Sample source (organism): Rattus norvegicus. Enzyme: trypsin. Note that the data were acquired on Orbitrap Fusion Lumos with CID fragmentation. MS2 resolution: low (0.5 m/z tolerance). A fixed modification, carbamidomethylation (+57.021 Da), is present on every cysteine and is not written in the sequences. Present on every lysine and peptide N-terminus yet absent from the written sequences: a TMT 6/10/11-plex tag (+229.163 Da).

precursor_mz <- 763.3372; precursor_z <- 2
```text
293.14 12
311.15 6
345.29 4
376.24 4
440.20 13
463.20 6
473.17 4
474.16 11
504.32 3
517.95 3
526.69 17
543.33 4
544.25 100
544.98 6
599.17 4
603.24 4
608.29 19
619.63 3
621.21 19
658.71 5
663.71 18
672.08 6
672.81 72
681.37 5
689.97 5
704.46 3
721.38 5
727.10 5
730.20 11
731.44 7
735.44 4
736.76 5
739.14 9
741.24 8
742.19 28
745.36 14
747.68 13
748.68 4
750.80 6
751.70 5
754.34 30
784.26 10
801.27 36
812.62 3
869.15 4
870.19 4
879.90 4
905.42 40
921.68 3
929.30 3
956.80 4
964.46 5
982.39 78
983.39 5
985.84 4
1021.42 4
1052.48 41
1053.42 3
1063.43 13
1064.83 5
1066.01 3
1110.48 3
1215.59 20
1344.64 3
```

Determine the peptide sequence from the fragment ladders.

Precursor m/z = 763.3372, charge = 2+, neutral mass = 1524.660 Da.

With water plus a proton (19.018) as the starting point, the y ladder from the C-terminus reads:
y2 311.15: +292.13 = maybe E + Y; order not shown
y3 474.16: +163.01 = Y
y4 621.21: +147.05 = maybe F, or M(+15.99)
y5 784.26: +163.05 = Y
y7 982.39: +198.13 = maybe P + T, or V + V; order not shown
y 1110.48: +128.09 = maybe Q, or A + G; order not shown
Subtracting the last y ion from MH+: 415.19 = maybe W, or A + D, or E + G, or S + V, after taking off the terminal +229.16; order not shown

b series from the N-terminal end, starting value H+ (1.007):
b1 345.29: +344.28 = D with the terminal +229.16
b 473.17: +127.88 = maybe Q, or A + G; order not shown
b 544.25: +71.08 = A
b 905.42: +361.17 = a gap that this step does not resolve
b 1052.48: +147.06 = maybe F, or M(+15.99)
b 1215.59: +163.11 = Y
b 1344.64: +129.05 = E
Interval from the last b ion to the full peptide (MH+ less H2O): 163.02 = Y

The complement of y 1110.48 lies 70.90 from b 345.29: A
The complement of y 1110.48 lies 56.98 from b 473.17: G

Combined: DAGA[198.13 Da]Y[147.06 Da]YEY. These steps give only the mass of each gap.

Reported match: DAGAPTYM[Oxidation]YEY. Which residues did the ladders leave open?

198.13: PT, 198.100 by calculation
147.06: M[Oxidation], 147.035 by calculation
The whole peptide comes to 1524.665 Da, against 1524.660 measured.

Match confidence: very high
Matched peaks: 293.14: y2-H2O, 311.15: y2, 345.29: b1, 473.17: b3, 474.16: y3, 544.25: b4, 603.24: y4-H2O, 621.21: y4, 754.34: prec-H2O^2+, 784.26: y5, 905.42: b7, 964.46: y7-H2O, 982.39: y7, 983.39: y7 13C, 1052.48: b8, 1110.48: y9, 1215.59: b9, 1344.64: b10